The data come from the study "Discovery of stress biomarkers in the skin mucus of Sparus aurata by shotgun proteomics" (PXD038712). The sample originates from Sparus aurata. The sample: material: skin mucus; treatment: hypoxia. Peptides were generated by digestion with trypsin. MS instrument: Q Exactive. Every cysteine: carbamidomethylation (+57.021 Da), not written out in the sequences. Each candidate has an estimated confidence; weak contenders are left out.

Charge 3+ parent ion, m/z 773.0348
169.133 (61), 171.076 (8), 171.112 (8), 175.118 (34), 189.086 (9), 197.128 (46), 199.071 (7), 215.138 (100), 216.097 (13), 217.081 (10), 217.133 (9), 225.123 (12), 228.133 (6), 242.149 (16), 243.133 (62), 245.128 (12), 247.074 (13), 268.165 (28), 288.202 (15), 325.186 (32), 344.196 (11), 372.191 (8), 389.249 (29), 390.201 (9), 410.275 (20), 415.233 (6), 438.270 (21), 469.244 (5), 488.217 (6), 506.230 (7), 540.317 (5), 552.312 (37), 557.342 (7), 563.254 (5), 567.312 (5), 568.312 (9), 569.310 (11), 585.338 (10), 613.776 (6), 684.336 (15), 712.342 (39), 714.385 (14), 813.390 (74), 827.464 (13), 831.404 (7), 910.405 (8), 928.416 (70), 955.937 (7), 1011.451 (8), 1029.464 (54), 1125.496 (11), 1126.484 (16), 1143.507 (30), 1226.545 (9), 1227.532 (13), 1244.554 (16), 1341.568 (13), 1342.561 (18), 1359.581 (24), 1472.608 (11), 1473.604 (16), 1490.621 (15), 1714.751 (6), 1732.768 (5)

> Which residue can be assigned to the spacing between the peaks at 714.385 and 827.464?
Difference 113.079, in line with leucine or isoleucine (L/I) (residue mass 113.084).

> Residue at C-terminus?
Arginine, R.

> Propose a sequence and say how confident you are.
EIFPVAGIMDTNTDTCYTIR
Chance of being right: 0.99

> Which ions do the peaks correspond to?
175.118: y1
288.202: y2
389.249: y3
552.312: y4
712.342: y5
813.390: y6
928.416: y7
1029.464: y8
1143.507: y9
1244.554: y10
1359.581: y11
1490.621: y12
243.133: b2
390.201: b3
714.385: b7
827.464: b8
910.405: y7-H2O
1011.451: y8-H2O
506.230: y8-H2O^2
1125.496: y9-H2O
1126.484: y9-NH3
563.254: y9-H2O^2
1226.545: y10-H2O
1227.532: y10-NH3
613.776: y10-H2O^2
1341.568: y11-H2O
1342.561: y11-NH3
1472.608: y12-H2O
1473.604: y12-NH3
955.937: y17-NH3^2
225.123: b2-H2O
372.191: b3-H2O
469.244: b4-H2O
568.312: b5-H2O
215.138: a2
169.133: internal-PV-CO
171.112: internal-VA
189.086: internal-DT-CO
197.128: internal-PV
199.071: internal-DT-H2O
216.097: internal-TN
217.081: internal-DT
217.133: internal-FP-CO
228.133: internal-VAG
242.149: internal-AGI
245.128: internal-FP
247.074: internal-MD
268.165: internal-PVA
325.186: internal-PVAG
344.196: internal-FPV
415.233: internal-FPVA
438.270: internal-PVAGI
569.310: internal-PVAGIM

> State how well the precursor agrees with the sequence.
+2.6 ppm, based on a calculated m/z of 773.0328.

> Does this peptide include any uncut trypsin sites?
Zero missed sites.

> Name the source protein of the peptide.
Envoplakin a (evpla, A0A671YGU6), residues 1782 to 1801.